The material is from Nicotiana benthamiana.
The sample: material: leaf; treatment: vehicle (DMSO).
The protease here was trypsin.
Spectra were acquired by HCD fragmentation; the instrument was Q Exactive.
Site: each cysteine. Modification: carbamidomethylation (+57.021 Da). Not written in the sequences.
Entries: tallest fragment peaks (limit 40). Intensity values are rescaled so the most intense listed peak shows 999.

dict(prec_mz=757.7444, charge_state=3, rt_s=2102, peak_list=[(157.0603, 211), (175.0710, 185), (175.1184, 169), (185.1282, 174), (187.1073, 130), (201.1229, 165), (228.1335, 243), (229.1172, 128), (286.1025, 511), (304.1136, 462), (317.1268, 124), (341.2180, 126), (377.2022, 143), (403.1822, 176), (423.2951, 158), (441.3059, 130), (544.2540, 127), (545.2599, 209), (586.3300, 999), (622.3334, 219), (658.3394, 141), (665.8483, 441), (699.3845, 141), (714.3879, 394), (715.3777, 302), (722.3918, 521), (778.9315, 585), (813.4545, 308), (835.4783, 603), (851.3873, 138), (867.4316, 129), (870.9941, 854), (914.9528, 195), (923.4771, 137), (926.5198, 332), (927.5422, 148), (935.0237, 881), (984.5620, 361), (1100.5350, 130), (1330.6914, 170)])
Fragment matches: 377.2022 (y3 +TEK); 622.3334 (y11++); 1330.6914 (y12 +S); 665.8483 (y12++); 722.3918 (y13++ +L); 778.9315 (y14++ +I); 835.4783 (y15++ +L); 870.9941 (y16++ +A); 935.0237 (y17++ +Q); 984.5620 (y18++ +V); 175.0710 (b2 +SS); 304.1136 (b3 +E); 403.1822 (b4 +V); 157.0603 (b2-H2O); 286.1025 (b3-H2O); 185.1282 (internal AL); 201.1229 (internal LS); 228.1335 (internal VQ); 229.1172 (internal EV)
Shortlist:
1) SSEVQALILSPTRELAAQTEK (99%)
Modified residues: none
Formula: C97H167N27O35
Calculated mass: 2270.2118 Da
Error: -0.2 ppm
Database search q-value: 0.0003
Precursor neutral mass: 2270.211 Da